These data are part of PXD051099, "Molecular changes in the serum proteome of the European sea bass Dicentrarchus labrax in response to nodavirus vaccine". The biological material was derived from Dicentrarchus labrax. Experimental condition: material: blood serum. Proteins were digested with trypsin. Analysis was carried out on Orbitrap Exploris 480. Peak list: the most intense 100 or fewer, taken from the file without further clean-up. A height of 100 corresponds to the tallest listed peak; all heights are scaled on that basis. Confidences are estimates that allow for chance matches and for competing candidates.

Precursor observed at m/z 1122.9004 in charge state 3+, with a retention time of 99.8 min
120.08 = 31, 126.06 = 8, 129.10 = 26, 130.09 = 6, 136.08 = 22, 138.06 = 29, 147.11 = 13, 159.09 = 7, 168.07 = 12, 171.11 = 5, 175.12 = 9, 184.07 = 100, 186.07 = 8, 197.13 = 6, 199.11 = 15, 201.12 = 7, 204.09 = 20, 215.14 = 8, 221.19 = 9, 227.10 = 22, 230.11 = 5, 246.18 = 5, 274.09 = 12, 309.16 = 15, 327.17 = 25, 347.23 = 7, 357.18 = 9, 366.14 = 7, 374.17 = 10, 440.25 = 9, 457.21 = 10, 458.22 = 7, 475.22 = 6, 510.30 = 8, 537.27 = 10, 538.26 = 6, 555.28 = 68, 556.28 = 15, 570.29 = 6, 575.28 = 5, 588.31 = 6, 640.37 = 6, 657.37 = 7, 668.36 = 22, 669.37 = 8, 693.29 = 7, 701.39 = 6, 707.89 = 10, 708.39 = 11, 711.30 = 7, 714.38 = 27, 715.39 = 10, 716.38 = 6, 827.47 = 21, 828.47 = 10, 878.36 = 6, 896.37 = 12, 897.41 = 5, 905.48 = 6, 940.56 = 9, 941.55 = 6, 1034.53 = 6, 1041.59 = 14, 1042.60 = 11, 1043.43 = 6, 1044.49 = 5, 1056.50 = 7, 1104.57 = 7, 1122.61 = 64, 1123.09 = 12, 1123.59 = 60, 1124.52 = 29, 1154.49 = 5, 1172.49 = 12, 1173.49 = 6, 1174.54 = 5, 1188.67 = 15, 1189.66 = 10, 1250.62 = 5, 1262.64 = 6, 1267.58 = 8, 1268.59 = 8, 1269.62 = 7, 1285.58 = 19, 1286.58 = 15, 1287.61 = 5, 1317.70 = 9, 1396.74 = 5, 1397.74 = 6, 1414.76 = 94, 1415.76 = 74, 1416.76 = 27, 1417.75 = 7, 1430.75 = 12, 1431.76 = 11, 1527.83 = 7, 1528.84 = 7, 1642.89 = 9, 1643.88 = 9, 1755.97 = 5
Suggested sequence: FSM[+15.9949]DTLGQFEIPTQLDIPEFTILGFYTVK (99%)
Modified residues: oxidation on M3
Calculated monoisotopic mass: 3365.6781 Da
Precursor error: +0.4 ppm
Bond coverage: 20 of 28
Source protein: Vitellogenin domain-containing protein (apobb.1, A0A8C4GX89)
Residues: 2458-2486
Species: Dicentrarchus labrax
Observed mass: 3365.679 Da
Labelled peaks: 120.08 [imm. F]; 129.10 [y1-H2O]; 130.09 [y1-NH3]; 136.08 [imm. Y]; 147.11 [y1]; 246.18 [y2]; 309.16 [internal PTQ-H2O]; 327.17 [internal PTQ]; 347.23 [y3]; 357.18 [internal QLD]; 374.17 [internal PEF]; 510.30 [y4]; 555.28 [internal PTQLD]; 556.28 [internal PTQLD isotope]; 588.31 [internal PEFTI]; 657.37 [y5]; 668.36 [internal PTQLDI]; 669.37 [internal PTQLDI isotope]; 693.29 [b6-H2O]; 701.39 [internal PEFTIL]; 707.89 [y12^2]; 708.39 [y12^2 isotope]; 711.30 [b6]; 714.38 [y6]; 715.39 [y6 isotope]; 827.47 [y7]; 828.47 [y7 isotope]; 878.36 [b8-H2O]; 896.37 [b8]; 940.56 [y8]; 941.55 [y8 isotope]; 1041.59 [y9]; 1042.60 [y9 isotope]; 1043.43 [b9]; 1154.49 [b10-H2O]; 1172.49 [b10]; 1173.49 [b10 isotope]; 1188.67 [y10]; 1267.58 [b11-H2O]; 1285.58 [b11]; 1286.58 [b11 isotope]; 1317.70 [y11]; 1396.74 [y12-H2O]; 1397.74 [y12-NH3]; 1414.76 [y12]; 1415.76 [y12 isotope]; 1416.76 [y12 2nd isotope]; 1527.83 [y13]; 1528.84 [y13 isotope]; 1642.89 [y14]; 1755.97 [y15]